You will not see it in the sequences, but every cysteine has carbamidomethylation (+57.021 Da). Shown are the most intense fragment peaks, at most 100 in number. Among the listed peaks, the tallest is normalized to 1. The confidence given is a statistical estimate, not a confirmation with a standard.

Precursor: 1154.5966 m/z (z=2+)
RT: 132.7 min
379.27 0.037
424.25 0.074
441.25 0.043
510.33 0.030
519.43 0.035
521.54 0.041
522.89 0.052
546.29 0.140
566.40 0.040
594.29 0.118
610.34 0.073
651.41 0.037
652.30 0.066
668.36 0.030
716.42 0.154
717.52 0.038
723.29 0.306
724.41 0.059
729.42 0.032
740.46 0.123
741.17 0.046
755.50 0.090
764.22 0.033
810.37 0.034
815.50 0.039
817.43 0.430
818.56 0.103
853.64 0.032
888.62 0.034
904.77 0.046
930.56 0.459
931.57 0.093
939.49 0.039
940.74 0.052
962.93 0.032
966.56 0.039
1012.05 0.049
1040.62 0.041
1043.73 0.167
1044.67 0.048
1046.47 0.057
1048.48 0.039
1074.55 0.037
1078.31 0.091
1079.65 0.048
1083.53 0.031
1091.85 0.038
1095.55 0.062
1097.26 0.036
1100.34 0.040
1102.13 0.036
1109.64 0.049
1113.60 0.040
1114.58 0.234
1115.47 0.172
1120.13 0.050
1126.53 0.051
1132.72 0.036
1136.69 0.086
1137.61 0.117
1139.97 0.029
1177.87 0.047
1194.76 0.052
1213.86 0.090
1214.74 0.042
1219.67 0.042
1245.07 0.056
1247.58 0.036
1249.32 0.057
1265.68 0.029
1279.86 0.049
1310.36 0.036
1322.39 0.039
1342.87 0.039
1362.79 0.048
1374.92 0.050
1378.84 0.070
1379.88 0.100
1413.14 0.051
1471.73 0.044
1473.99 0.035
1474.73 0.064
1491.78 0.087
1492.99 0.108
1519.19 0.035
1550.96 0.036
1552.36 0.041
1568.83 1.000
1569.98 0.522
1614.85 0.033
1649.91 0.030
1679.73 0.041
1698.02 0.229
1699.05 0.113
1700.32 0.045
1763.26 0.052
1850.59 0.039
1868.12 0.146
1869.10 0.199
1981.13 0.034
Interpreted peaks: 546.29: y5+; 716.42: y7+; 817.43: y8+; 930.56: y9+; 1043.73: y10+; 1114.58: y11+; 1213.86: y12+; 1342.87: y13+; 1471.73: y14+; 1568.83: y15+; 1698.02: y16+; 1868.12: y18+; 1981.13: y19+; 441.25: b5+; 740.46: b8+; 966.56: b10+; 1095.55: b11+; 1194.76: b12+; 1265.68: b13+; 1378.84: b14+; 1491.78: b15+; 1649.91: b17+; 1550.96: y15-H2O+; 424.25: b5-NH3+; 594.29: b7-NH3+; 723.29: b8-NH3+; 1247.58: b13-H2O+; 1473.99: b15-H2O+; 717.52: y7+ M+1; 724.41: b8-NH3+ M+1; 818.56: y8+ M+1; 931.57: y9+ M+1; 1044.67: y10+ M+1; 1115.47: y11+ M+1; 1214.74: y12+ M+1; 1569.98: y15+ M+1; 1699.05: y16+ M+1; 1869.10: y18+ M+1
Call: AAANIGLEPEEVAIITGIGCSGR(+10.01)
Estimated confidence: very strong, 99%
Modified residues: a heavy SILAC label on R23
Calculated mass: 2307.1768 Da
Mass error: +0.8 ppm
Explained intensity: 66%
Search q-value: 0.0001
Protein: Pyruvate ferredoxin oxidoreductase, beta subunit (porB, A0A0H3KCH0)
Position in protein: 31-53
Measured neutral mass: 2307.179 Da

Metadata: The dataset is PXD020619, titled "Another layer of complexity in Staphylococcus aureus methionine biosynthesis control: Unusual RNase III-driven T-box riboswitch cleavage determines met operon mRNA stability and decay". Taxon: Staphylococcus aureus subsp. aureus str. Newman. The digest was prepared with trypsin. Peptides were fragmented with CID. Fragments were measured at unit resolution, so match them within 0.5 m/z.